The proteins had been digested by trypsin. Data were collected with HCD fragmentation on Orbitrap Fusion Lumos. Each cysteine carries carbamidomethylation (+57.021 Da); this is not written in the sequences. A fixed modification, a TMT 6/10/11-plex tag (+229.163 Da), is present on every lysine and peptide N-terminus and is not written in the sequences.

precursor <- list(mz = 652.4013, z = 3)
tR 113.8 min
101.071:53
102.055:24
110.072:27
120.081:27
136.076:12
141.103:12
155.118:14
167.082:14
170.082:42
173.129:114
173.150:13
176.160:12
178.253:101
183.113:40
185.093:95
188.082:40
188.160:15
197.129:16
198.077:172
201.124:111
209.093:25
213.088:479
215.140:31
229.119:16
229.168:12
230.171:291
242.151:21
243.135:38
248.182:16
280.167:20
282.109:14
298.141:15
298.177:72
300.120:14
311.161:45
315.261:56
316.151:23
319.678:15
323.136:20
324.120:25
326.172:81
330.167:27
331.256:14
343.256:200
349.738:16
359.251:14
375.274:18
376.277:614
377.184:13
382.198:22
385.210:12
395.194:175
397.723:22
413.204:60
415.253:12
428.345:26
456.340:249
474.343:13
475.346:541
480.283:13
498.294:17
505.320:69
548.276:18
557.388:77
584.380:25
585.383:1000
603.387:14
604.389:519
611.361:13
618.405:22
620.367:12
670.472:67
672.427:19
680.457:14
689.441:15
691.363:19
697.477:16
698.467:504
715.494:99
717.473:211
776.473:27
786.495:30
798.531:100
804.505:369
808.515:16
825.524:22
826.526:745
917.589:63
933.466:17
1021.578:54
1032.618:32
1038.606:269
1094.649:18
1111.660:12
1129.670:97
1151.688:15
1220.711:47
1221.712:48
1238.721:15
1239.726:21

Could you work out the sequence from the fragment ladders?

A neutral mass of 1954.182 Da follows from the precursor at m/z 652.4013 with charge 3+.

Reading the y ions from the C-terminus, with water plus a proton (19.018) as the start:
y1 376.277: +357.259 = K(+229.16)
y2 475.346: +99.069 = V
y3 604.389: +129.043 = E
y4 717.473: +113.084 = L/I
y5 804.505: +87.032 = S
y6 917.589: +113.084 = L/I
y7 1032.618: +115.029 = D
y8 1129.670: +97.052 = P
What is left from the last y ion to MH+: 825.52 = a gap, left open

b ladder (N-terminus first), start = proton (1.007):
b1 343.256: +342.249 = L/I with the terminal +229.16
b2 456.340: +113.084 = L/I
b3 585.383: +129.043 = E
b4 698.467: +113.084 = L/I
b5 826.526: +128.059 = Q
b7 1038.606: +212.080 = tentatively D + P, order unknown
b8 1151.688: +113.082 = L/I
b9 1238.721: +87.033 = S

The peptide comes out as LIEIQPDISLEVK, calculated mass 1954.176 Da. Telling L from I takes more than these masses.

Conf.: near certain, 99%
Fragment annotation:
ion	m/z
imm Q	101.071
imm E	102.055
int. IS-28	173.129
int. IS-18	183.113
int. PD-28	185.093
int. IS	201.124
int. PD	213.088
int. IE-28	215.140
int. DI	229.119
whole tag	230.171
int. IQ	242.151
int. IE	243.135
int. DIS-18	298.141
a1	315.261
int. DIS	316.151
int. PDI	326.172
int. SLE	330.167
b1	343.256
y1-17	359.251
y1	376.277
int. PDIS	413.204
a2	428.345
b2	456.340
y2	475.346
a3	557.388
b3	585.383
y3	604.389
y9-18^2	620.367
a4	670.472
b4-18	680.457
b4	698.467
y4	717.473
y5-18	786.495
a5	798.531
y5	804.505
b5-18	808.515
b5	826.526
y6	917.589
b7-17	1021.578
y7	1032.618
b7	1038.606
y8-18	1111.660
y8	1129.670
b8	1151.688
b9-18	1220.711
b9-18+i	1221.712
b9	1238.721
y9-18	1239.726